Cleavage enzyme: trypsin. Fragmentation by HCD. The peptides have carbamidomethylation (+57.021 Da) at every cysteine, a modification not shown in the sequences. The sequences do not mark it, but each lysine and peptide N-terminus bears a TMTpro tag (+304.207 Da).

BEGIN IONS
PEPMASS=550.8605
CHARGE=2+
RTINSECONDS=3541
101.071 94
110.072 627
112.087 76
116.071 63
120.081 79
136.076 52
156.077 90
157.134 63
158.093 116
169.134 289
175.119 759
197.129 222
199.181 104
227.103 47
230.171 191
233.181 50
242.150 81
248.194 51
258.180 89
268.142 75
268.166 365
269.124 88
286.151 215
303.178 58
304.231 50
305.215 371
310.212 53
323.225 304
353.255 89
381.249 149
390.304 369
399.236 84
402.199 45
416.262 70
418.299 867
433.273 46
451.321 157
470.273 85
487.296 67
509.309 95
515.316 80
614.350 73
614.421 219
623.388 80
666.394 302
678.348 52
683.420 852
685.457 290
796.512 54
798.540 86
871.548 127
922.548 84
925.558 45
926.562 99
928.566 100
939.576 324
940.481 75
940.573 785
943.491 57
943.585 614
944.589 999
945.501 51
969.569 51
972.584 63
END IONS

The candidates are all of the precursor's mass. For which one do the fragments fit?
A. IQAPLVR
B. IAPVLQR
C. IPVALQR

IPVALQR, option C.

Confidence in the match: 0.99
Peak labels:
  101.071 imm(Q)
  112.087 imm(R-NH3)
  158.093 y(1)-NH3+
  175.119 y(1)+
  268.166 int(PVA)
  286.151 y(2)-NH3+
  303.178 y(2)+
  305.215 whole tag
  381.249 int(PVAL)
  390.304 a(1)+
  399.236 y(3)-NH3+
  416.262 y(3)+
  418.299 b(1)+
  470.273 y(4)-NH3+
  487.296 y(4)+
  509.309 int(PVALQ)
  614.421 b(3)+
  666.394 y(6)-NH3+
  683.420 y(6)+
  685.457 b(4)+
  798.540 b(5)+